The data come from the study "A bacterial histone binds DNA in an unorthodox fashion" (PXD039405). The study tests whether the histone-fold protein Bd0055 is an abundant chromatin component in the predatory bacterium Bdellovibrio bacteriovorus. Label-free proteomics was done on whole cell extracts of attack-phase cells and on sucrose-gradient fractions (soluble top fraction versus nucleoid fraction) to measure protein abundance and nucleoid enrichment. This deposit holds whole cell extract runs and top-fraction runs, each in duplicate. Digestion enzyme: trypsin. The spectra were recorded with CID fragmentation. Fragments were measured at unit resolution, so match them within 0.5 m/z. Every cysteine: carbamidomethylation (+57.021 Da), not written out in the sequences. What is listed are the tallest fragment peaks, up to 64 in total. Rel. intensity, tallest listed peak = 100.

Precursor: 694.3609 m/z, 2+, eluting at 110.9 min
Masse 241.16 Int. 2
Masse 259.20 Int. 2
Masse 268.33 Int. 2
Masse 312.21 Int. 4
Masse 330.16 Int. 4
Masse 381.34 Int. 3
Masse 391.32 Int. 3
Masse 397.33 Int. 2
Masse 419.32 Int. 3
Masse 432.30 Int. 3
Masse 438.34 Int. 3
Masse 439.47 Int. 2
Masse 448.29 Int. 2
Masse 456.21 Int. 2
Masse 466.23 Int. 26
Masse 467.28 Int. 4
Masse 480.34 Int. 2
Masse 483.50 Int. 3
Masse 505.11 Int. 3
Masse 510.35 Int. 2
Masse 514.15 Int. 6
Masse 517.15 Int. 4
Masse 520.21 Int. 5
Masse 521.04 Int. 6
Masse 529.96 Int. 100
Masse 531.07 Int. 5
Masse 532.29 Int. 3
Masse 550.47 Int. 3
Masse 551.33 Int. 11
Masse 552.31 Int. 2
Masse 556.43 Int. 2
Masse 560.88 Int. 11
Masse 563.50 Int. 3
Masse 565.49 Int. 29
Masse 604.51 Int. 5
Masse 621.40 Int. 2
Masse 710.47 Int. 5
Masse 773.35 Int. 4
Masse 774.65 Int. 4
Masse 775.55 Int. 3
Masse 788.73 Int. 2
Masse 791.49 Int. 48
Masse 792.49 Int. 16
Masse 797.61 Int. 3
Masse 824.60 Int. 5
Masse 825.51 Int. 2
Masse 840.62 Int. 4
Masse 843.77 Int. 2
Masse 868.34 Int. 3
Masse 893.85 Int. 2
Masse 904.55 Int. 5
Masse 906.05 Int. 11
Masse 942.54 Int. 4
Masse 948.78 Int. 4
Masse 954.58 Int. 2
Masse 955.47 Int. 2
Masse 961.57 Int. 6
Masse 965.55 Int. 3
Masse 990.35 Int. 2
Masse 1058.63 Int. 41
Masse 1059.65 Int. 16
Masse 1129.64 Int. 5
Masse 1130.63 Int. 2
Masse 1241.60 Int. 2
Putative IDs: {"EEAPGLLGTEMIK": "99%"}
Modifications: none; Chemical formula: C60H102N14O21S; Mass error: +0.6 ppm; Share of listed intensity explained: 69%; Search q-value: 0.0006; Organism: Bdellovibrio bacteriovorus; Observed mass: 1386.707 Da
Identified fragments:
- 529.96: y10^2+
- 791.49: y7
- 1058.63: y10
- 565.49: y11^2+
- 466.23: b5-18
- 1059.65: y10 isotope
- 792.49: y7 isotope
- 961.57: y9
- 710.47: b7
- 1129.64: y11
- 904.55: y8
- 520.21: y4
- 312.21: b3-18
- 773.35: y7-18
- 467.28: b5-18 isotope
- 330.16: b3
- 391.32: y3
- 868.34: b9
- 1130.63: y11 isotope
- 1241.60: b12
- 259.20: b2
- 621.40: y5
- 241.16: b2-18
- 456.21: a5